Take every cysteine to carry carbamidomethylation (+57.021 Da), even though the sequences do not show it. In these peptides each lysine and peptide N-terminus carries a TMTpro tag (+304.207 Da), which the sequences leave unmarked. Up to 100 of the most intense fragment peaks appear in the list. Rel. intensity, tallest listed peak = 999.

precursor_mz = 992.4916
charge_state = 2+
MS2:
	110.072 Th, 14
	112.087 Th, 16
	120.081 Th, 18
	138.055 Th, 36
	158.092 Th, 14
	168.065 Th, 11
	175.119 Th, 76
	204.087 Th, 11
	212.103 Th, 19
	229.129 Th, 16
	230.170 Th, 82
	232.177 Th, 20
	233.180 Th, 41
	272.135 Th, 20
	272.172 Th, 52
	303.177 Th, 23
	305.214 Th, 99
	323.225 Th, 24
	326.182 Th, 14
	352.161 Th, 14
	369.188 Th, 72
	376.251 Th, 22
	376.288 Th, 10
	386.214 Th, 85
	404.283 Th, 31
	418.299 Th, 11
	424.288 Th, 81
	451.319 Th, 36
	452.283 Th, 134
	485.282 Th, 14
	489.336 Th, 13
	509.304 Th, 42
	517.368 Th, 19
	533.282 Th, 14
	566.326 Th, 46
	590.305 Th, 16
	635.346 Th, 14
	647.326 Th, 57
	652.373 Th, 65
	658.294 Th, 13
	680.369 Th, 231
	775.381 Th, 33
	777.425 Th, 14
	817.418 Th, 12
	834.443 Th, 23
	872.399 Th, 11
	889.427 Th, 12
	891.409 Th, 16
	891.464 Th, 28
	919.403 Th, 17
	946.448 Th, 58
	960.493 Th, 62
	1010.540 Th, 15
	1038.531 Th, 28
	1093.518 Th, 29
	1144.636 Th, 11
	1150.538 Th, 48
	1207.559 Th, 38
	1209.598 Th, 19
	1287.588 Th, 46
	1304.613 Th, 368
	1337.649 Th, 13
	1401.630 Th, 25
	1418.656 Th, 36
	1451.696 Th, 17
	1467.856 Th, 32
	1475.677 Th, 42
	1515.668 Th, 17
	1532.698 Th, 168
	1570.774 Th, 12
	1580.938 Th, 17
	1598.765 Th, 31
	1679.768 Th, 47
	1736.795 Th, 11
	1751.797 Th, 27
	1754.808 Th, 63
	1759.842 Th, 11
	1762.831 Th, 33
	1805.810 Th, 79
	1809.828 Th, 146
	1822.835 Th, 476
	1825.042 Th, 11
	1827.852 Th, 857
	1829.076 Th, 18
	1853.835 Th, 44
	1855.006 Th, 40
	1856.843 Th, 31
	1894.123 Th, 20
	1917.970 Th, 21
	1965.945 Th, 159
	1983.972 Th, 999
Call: FGGNPGGFGNQGGFPNR
Confidence: very strong
Mods: only the fixed ones
Theoretical neutral mass: 1982.9672 Da
Precursor error: +0.7 ppm
Share of listed intensity explained: 54%
Bond coverage: 15 of 16
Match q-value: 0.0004
From protein: TAR DNA-binding protein 43 (TARDBP, A0A9F2KT91)
Protein positions: 276-292
Protein's organism: Python bivittatus
Measured neutral mass: 1982.969 Da
Order not fixed by the main ion series: P15-N16
Fragment annotation: imm R-NH3 (112.09); imm F (120.08); y1-NH3 (158.09); y1 (175.12); int. PGG (212.10); y2-NH3 (272.14); tag ion (305.21); y3-NH3 (369.19); y3 (386.21); a1 (424.29); b1 (452.28); b2 (509.30); y4 (533.28); b3 (566.33); y5 (590.31); y6 (647.33); a4 (652.37); b4 (680.37); y7 (775.38); b5 (777.43); b6-NH3 (817.42); b6 (834.44); y8-NH3 (872.40); y8 (889.43); b7 (891.46); y9 (946.45); a8 (1010.54); b8 (1038.53); y10 (1093.52); y11 (1150.54); y12 (1207.56); b10 (1209.60); y13-NH3 (1287.59); y13 (1304.61); b11 (1337.65); y14-NH3 (1401.63); y14 (1418.66); b13 (1451.70); y15 (1475.68); y16-NH3 (1515.67); y16 (1532.70); a14 (1570.77); b14 (1598.77); prec (1983.97)

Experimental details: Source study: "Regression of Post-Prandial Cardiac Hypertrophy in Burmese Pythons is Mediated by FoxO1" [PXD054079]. organism=Python bivittatus. Experimental condition: material: heart ventricle tissue; mixed: pooled feeding timepoints (TMT multiplex). Protease used: trypsin. Which instrument? Q Exactive HF-X. Peaks come from MaxQuant's processed lists, in which most multiply charged fragments are given as 1+.